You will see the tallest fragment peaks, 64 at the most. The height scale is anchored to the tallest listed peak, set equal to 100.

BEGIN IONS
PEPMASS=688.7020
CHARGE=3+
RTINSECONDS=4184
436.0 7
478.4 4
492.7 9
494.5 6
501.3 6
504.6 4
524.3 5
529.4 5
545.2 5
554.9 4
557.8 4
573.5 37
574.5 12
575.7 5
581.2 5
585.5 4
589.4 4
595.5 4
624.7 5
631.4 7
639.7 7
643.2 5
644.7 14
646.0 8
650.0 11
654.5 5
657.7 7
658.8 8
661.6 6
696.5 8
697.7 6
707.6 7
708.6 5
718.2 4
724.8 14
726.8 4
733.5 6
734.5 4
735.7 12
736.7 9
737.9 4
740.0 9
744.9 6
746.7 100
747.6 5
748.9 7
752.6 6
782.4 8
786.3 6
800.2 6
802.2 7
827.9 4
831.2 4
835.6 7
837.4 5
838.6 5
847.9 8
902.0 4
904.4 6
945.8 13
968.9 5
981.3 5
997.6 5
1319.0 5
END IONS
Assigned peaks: 524.3: y4, 696.5: y6, 838.6: y8, 746.7: y14^2, 573.5: b5, 644.7: b6, 945.8: b18^2, 574.5: b5+i
Top hit: TRLSDAREALLAAATPHDR
Posterior probability: 98%
Modifications: none | Monoisotopic mass: 2063.0872 Da | Precursor error: -1.5 ppm | Intensity explained: 36% | Bonds covered: 6 of 18 | Protein: Molybdopterin molybdotransferase MoeA (JK351_15670, A0A8T5C3K3) | Organism: Haloferax volcanii | Precursor neutral mass: 2063.084 Da | Residues the ladder does not order: T1-D5, R7-L11, A14-T15, P16-D18

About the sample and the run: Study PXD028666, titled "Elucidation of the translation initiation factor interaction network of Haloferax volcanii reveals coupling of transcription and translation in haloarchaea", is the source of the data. Source organism: Haloferax volcanii. Conditions of this sample: material: cytoplasmic extract, nickel affinity eluate; extract: His6-tag co-affinity isolation, tryptic digest. The digestion used trypsin. Spectra from LTQ Orbitrap Velos, fragmentation method CID. Fragment masses are of low resolution, good to about 0.5 m/z.